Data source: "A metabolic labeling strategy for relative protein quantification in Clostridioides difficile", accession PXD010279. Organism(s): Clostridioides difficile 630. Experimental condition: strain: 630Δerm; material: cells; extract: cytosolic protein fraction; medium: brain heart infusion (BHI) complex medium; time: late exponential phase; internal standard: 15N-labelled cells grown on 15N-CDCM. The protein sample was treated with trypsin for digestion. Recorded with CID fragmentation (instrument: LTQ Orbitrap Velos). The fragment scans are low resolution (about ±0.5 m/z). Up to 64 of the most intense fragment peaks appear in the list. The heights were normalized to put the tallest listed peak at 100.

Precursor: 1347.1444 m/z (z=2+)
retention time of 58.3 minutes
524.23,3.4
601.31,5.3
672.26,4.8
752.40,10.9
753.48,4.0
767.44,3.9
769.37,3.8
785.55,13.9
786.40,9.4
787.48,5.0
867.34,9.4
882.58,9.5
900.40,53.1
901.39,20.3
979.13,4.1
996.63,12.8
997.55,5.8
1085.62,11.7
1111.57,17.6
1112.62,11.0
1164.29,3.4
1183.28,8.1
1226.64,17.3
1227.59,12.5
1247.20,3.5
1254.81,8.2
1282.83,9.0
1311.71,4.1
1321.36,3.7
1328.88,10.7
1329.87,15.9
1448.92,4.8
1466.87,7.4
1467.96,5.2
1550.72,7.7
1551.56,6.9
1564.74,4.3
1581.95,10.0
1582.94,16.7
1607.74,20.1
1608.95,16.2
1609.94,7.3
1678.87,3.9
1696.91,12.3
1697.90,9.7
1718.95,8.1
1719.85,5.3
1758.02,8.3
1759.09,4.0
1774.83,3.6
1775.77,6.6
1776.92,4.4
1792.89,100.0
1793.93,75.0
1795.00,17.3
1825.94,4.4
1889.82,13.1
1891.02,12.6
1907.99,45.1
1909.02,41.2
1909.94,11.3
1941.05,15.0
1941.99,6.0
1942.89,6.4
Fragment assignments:
752.40	y6
867.34	y7
996.63	y8
1111.57	y9
1226.64	y10
1550.72	y13
1607.74	y14
1792.89	y16
1907.99	y17
1254.81	y22^2+
785.55	b7
900.40	b8
1085.62	b10
1466.87	b14
1581.95	b15
1696.91	b16
1825.94	b17
1941.05	b18
1718.95	y15-17
1774.83	y16-18
1889.82	y17-18
882.58	b8-18
1448.92	b14-18
1564.74	b15-17
1678.87	b16-18
753.48	y6 iso1
901.39	b8 iso1
997.55	y8 iso1
1112.62	y9 iso1
1227.59	y10 iso1
1467.96	b14 iso1
1551.56	y13 iso1
1697.90	b16 iso1
1719.85	y15-17 iso1
1793.93	y16 iso1
1891.02	y17-18 iso1
1909.02	y17 iso1
1941.99	b18 iso1
Sequence: ALKETEIN(deam)GQGPNIDDEDIDTLYK with an M+1 precursor - high
PTMs: deamidation on N8
Calculated monoisotopic mass: 2691.2763 Da
Explained intensity: 76%
Source protein: Tagatose-6-phosphate kinase (fruK, Q185E1)
Protein positions: 96-119
Order not fixed by the main ion series: A1-L2, K3-I7, G9-Q10, P12-I14, I19-K24